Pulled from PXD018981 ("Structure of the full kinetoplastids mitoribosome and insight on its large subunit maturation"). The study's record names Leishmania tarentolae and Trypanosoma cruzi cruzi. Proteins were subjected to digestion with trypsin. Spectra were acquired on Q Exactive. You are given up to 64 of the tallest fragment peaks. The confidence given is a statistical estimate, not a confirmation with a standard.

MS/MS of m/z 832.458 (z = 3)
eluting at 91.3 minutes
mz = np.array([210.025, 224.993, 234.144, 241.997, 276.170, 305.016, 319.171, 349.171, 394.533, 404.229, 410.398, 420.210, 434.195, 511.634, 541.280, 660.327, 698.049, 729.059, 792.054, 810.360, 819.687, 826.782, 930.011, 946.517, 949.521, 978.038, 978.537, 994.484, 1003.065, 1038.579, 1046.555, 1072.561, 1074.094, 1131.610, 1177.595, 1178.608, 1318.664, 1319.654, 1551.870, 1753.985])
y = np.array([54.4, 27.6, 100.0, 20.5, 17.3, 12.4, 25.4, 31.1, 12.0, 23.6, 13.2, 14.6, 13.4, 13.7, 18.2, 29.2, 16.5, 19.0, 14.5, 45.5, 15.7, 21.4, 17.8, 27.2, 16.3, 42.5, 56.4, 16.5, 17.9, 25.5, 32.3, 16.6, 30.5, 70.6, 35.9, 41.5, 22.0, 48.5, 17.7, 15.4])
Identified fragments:
y2	234.144
y3	349.171
y4	420.210
y19 2+	949.521
y20 2+	978.038
y21 3+	698.049
b2	276.170
b3	404.229
b18 2+	946.517
b19 2+	1003.065
b20 2+	1038.579
b21 2+	1074.094
b22 2+	1131.610
precursor-NH3 3+	826.782
y20 2+ M+1	978.537
Rank 1: FKQHGIQVGPVRAPATGFIAAN(deam)SK 0.90
Elemental formula: C113H179N33O31 | Monoisotopic mass: 2494.3445 Da | Intensity explained: 46% | Measured neutral mass: 2494.352 Da | Order taken from the database: F1-K2, I6-F18, S23-K24